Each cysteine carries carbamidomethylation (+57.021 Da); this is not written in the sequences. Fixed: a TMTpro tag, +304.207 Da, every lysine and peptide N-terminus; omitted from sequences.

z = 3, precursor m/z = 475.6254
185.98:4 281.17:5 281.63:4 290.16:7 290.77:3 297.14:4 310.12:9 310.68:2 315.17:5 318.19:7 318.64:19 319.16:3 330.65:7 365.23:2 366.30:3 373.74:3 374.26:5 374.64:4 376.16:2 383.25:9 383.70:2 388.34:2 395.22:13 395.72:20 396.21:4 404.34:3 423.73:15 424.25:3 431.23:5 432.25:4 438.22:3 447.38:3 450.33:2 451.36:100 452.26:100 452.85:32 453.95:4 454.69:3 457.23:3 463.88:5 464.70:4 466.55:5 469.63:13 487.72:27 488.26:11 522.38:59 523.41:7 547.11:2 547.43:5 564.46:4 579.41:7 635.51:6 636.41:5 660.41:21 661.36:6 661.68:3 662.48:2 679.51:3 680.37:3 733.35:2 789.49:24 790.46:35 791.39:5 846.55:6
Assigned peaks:
  318.64 y(3)++
  383.25 y(4)++
  395.72 b(4)++
  423.73 b(5)++
  451.36 y(1)
  469.63 prec-H2O+++
  488.26 b(6)++
  547.43 b(2)
  579.41 y(2)
  660.41 b(3)
  661.36 b(3) isotope
  789.49 b(4)
  846.55 b(5)
Likeliest peptide: ELLEGQK
ID confidence: secure
Alternative assignments: none
Molecular formula: C51[13C]14H111N11[15N]4O19; Error: +0.8 ppm; Bonds covered: 5 of 6; From protein: Cold shock protein (KY5_1988c, A0A291Q671); Taxon: Streptomyces formicae; Order taken from the database: E1-L2

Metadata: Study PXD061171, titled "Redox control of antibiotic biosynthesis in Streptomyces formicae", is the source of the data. Sample source (organism): Streptomyces formicae. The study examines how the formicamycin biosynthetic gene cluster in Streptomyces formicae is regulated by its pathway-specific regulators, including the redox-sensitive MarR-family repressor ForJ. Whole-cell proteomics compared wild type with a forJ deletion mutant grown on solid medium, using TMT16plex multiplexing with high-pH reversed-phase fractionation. Sample details: material: whole-cell biomass; medium: SFM agar; time: 5 days growth. The sample was digested using trypsin. Spectra from Orbitrap Eclipse, fragmentation method CID. Fragment masses are of low resolution, good to about 0.5 m/z.